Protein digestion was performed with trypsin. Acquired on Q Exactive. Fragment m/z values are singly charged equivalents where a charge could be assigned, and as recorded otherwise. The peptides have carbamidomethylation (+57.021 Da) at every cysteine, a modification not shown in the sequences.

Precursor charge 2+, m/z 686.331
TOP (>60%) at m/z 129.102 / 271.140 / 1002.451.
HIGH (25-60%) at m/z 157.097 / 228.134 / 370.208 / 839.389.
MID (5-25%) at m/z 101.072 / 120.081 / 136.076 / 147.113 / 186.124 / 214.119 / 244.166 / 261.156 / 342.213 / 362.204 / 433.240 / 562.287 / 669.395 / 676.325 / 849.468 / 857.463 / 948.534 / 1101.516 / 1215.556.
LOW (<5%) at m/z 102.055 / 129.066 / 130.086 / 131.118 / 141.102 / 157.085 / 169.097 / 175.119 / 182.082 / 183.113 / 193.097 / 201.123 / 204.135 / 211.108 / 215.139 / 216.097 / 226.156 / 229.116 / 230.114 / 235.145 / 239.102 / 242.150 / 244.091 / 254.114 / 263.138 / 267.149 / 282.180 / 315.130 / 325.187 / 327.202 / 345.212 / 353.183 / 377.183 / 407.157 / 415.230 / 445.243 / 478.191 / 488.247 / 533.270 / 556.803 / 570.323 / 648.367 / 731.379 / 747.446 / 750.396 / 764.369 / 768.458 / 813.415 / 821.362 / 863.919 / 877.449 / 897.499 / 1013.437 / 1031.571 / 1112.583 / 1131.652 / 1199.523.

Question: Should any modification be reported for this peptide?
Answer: Yes (carbamylation on the N-terminus).

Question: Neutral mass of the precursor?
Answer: Mass (neutral) 1370.647 Da, computed as (m/z − 1.00728) × 2.

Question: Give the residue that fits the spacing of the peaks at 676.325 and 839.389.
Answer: The separation is 163.064, consistent with tyrosine (Y) at residue mass 163.063.

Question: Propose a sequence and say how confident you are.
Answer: [+43.0058]-INVYYNEATGGK [high]

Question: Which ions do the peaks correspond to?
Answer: 102.055 [E immonium], 129.102 [a(1)], 130.086 [y(1)-17], 136.076 [Y immonium], 147.113 [y(1)], 157.097 [b(1)], 186.124 [y(2)-18], 204.135 [y(2)], 214.119 [int(NV)], 216.097 [int(TGG)], 230.114 [int(ATG)], 235.145 [int(VY-28)], 244.091 [int(NE)], 254.114 [b(2)-17], 261.156 [y(3)], 263.138 [int(VY)], 271.140 [b(2)], 315.130 [int(NEA)], 342.213 [a(3)], 353.183 [b(3)-17], 362.204 [y(4)], 370.208 [b(3)], 377.183 [int(NVY)], 407.157 [int(YNE)], 415.230 [y(5)-18], 433.240 [y(5)], 478.191 [int(YNEA)], 533.270 [b(4)], 562.287 [y(6)], 676.325 [y(7)], 839.389 [y(8)], 1002.451 [y(9)], 1101.516 [y(10)], 1215.556 [y(11)]

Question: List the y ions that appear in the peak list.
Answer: y1, y2, y3, y4, y5, y6, y7, y8, y9, y10 and y11.

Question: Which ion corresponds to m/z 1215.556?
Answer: m/z 1215.556 corresponds to y(11), i.e. the last 11 residues (NVYYNEATGGK), charge 1+.

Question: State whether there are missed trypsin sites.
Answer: Zero missed sites.